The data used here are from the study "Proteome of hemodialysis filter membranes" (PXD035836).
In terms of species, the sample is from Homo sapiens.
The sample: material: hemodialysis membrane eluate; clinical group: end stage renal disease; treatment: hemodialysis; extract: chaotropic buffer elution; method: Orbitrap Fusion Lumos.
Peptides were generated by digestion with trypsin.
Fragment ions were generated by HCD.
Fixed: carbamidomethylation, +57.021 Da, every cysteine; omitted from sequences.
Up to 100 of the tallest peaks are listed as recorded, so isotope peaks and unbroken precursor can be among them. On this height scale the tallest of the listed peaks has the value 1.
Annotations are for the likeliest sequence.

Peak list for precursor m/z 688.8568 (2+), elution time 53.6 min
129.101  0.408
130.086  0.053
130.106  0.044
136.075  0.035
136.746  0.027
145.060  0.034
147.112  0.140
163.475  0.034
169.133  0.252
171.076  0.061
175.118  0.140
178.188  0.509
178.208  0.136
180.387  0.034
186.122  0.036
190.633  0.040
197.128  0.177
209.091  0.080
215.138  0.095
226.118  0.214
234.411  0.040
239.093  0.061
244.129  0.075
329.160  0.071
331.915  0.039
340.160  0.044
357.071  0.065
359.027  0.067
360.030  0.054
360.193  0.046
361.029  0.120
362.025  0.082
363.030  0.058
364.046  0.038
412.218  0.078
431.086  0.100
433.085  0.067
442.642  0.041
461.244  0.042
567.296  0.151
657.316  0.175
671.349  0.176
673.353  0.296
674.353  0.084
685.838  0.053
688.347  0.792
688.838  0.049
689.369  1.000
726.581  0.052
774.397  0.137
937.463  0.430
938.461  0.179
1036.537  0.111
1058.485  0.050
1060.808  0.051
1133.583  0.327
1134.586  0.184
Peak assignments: y1 +K at 147.112 | y6 at 673.353 | y7 +T at 774.397 | y8 +Y at 937.463 | y9 +V at 1036.537 | y10 +P at 1133.583 | y10++ at 567.296 | b2 +DK at 244.129 | y1-H2O at 129.101 | y1-NH3 at 130.086 | b2-H2O at 226.118 | internal PVY at 360.193 | Imm-Y at 136.075 | y1-H2O 13C at 130.106 | y6 13C at 674.353 | y8 13C at 938.461 | y10 13C at 1134.586
Interpretation: DKPVYTPDQSVK (99%)
Theoretical neutral mass: 1375.6983 Da | Mass error: +0.5 ppm | Explained intensity: 36% | Cleavages seen: 6 of 11 | Source protein: Complement C5 (C5, P01031) | Organism: Homo sapiens | Observed mass: 1375.699 Da | Termini: one end was not made by the enzyme | Residues the ladder does not order: D1-K2, P7-V11